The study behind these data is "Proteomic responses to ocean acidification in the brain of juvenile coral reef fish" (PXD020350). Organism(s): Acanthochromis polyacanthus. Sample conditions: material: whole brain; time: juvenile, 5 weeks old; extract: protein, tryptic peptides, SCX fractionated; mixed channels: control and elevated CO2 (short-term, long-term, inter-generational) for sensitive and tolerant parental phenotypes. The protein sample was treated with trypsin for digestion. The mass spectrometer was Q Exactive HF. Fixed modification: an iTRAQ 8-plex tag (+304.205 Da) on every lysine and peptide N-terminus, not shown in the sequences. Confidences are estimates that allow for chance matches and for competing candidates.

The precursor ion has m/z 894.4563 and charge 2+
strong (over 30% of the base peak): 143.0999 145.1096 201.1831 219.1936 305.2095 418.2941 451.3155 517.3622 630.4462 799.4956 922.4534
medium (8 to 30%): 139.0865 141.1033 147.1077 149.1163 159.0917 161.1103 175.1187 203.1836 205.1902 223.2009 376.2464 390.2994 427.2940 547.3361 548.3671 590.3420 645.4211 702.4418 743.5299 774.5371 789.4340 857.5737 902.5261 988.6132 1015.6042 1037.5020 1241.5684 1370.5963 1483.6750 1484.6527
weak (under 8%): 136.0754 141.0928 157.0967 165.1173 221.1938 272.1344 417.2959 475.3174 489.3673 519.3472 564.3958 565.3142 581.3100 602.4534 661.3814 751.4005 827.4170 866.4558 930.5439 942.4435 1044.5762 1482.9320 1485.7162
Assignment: IEGFDGNWYLNR
Certainty: firm
Modifications: only the fixed ones; Chemical formula: C75[13C]7H118N21[15N]O23; Precursor error: +2.0 ppm; Matched intensity: 27%; Bonds covered: 6 of 11; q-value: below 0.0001; From protein: Nectin cell adhesion molecule 1b (A0A3Q1FJ38); Residues: 248-259; Species: Acanthochromis polyacanthus; Neutral mass: 1786.898 Da; Order taken from the database: G3-D5, G6-N7, Y9-N11
Peak labels: 175.1187 y(1) +R; 565.3142 y(4) +YLN; 751.4005 y(5) +W; 922.4534 y(7) +GN; 1241.5684 y(10) +GFD; 1370.5963 y(11) +E; 418.2941 b(1) +I; 547.3361 b(2) +E; 866.4558 b(5) +GFD; 1037.5020 b(7) +GN; 272.1344 y(2)-NH3; 390.2994 a(1); 519.3472 a(2); 136.0754 immonium Y; 159.0917 immonium W; 305.2095 whole tag
Likely interfering peptide: AVDAQLLPLIK/2 at m/z 895.07, with 451.3155 y(1); 475.3174 b(2); 590.3420 b(3); 661.3814 b(4); 774.5371 y(4); 902.5261 b(6); 1015.6042 b(7)